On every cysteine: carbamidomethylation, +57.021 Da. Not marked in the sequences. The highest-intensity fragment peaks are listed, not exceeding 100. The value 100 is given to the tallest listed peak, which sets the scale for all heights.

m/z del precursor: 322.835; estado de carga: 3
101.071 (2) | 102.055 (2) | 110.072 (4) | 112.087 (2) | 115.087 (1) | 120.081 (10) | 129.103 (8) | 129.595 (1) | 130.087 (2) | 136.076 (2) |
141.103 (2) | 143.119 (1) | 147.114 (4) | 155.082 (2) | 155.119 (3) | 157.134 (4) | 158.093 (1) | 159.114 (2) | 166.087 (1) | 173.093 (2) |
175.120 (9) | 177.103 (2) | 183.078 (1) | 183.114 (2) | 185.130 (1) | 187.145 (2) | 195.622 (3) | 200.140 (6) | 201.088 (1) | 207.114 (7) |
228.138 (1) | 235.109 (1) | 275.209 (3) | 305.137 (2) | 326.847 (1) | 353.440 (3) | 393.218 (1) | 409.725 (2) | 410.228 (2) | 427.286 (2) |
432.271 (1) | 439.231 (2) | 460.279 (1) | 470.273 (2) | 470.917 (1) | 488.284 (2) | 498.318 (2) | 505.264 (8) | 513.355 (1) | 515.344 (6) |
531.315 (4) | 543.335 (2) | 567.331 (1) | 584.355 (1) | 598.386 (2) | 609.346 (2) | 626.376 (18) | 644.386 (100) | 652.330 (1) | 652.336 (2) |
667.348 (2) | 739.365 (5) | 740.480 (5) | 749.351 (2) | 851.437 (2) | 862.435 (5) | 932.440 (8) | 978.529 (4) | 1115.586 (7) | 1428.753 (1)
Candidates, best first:
1. NISFN[Deamidated]DKK	0.90
Molecular formula: C42H67N11O15 | Cleavages seen: 6 of 7 | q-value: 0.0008 | Neutral mass: 965.483 Da | Order taken from the database: N1-I2
Annotated peaks: immonium F (120.081), y1-H2O+ (129.103), y4+ (505.264), a2+ (200.140), y6+ (739.365), y1+ (147.114), y3++ (195.622), y2+ (275.209), y1-NH3+ (130.087), y5+ (652.330), b2+ (228.138), y2-NH3++ (129.595)

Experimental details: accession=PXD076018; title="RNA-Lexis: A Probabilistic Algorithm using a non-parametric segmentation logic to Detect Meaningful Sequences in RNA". The biological source of the sample is Homo sapiens. The protein sample was treated with trypsin for digestion. Measured on Orbitrap Exploris 480. These are deconvoluted peaks, so an ion of higher charge, the precursor included, can appear at its 1+ m/z.